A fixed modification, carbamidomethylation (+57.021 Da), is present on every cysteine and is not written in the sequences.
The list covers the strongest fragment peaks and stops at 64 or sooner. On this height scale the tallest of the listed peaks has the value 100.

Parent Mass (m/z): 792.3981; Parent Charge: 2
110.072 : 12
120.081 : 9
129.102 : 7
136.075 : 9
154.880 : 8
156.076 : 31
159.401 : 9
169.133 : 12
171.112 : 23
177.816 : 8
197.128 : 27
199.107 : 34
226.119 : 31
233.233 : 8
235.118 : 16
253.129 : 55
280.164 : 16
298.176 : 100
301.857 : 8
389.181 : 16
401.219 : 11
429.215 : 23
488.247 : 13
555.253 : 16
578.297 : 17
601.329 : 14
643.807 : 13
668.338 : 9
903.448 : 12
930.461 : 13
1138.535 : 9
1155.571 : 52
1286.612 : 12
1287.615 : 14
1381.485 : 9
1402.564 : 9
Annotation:
110.072	Imm-H
136.075	Imm-Y
156.076	y1
169.133	int. PV-CO
171.112	a2
197.128	int. PV
199.107	b2
226.119	int. PQ
235.118	y2-H2O
253.129	y2
280.164	b3-H2O
298.176	b3
389.181	int. PQY
401.219	a4
429.215	b4
488.247	int. PQYV
555.253	y5
578.297	y10++
601.329	int. PQYVI
643.807	y11++
668.338	y6
930.461	y8
1138.535	y10-NH3
1155.571	y10
1286.612	y11
1287.615	y11 isotope
Potential peptides:
1. TPVMPQYVISQSPH (confidence 99%)
Modifications: none
Elemental formula: C71H110N18O21S
Precursor mass error: +0.2 ppm
Share of listed intensity explained: 87%
Peptide ends: one end was not made by the enzyme
Order not shown by the fragments: T1-P2, P5-Q6, Y7-V8, S10-S12

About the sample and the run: Proteins were proteolysed with trypsin. Instrument = Q Exactive HF; fragmentation = HCD.